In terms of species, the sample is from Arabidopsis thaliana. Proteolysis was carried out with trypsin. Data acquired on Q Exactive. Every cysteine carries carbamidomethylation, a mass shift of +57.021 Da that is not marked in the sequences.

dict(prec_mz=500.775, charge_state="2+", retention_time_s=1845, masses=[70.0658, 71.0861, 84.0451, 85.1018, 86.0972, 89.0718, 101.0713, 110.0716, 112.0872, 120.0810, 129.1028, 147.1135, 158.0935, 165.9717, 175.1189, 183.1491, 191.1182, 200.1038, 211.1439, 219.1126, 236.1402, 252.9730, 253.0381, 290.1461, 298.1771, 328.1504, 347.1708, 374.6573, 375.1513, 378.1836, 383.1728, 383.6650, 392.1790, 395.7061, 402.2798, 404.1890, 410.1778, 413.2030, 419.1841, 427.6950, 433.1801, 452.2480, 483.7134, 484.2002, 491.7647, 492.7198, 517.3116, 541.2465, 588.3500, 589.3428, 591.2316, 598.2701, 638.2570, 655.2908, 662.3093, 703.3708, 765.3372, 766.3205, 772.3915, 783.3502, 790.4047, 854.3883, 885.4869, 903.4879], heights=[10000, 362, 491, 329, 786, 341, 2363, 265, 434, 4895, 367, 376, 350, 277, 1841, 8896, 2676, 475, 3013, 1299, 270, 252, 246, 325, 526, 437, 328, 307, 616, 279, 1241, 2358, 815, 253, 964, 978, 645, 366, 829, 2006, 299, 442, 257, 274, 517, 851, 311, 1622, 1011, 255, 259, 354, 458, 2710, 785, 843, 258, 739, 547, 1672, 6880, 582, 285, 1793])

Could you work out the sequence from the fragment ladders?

The uncharged mass of the precursor at m/z 500.775 (2+) is 999.535 Da.

The y ladder begins at 19.018 (water plus a proton) and is read from the C-terminus:
y1 147.1135: +128.0957 = K
y3 402.2798: +255.1663 = a gap, perhaps R + V
y4 517.3116: +115.0318 = D
y5 588.3500: +71.0384 = A
y6 703.3708: +115.0208 = D
y7 790.4047: +87.0339 = S
y8 903.4879: +113.0832 = L/I
Step from the final y ion to the whole peptide (MH+): 97.05 = P

The b-ion series, read from the N-terminus, with a start of 1.007 (one proton):
b2 211.1439: +210.1366 = a gap, perhaps L/I + P
b3 298.1771: +87.0332 = S
b4 413.2030: +115.0259 = D

These steps get as far as PLSDAD[255.1663]K, leaving the gaps open. Each L may be isoleucine.

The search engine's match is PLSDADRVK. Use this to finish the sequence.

Gap 255.1663 -> RV (255.170)
Peptide mass: 999.535 Da (calculated).

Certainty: 0.99
Peak annotations:
70.0658  P immonium
86.0972  L/I immonium
112.0872  R-NH3 immonium
129.1028  y1-H2O
147.1135  y1
183.1491  a2
211.1439  b2
298.1771  b3
378.1836  b7(2+)
395.7061  y7(2+)
402.2798  y3
413.2030  b4
452.2480  y8(2+)
491.7647  prec-H2O(2+)
517.3116  y4
588.3500  y5
703.3708  y6
772.3915  y7-H2O
790.4047  y7
885.4869  y8-H2O
903.4879  y8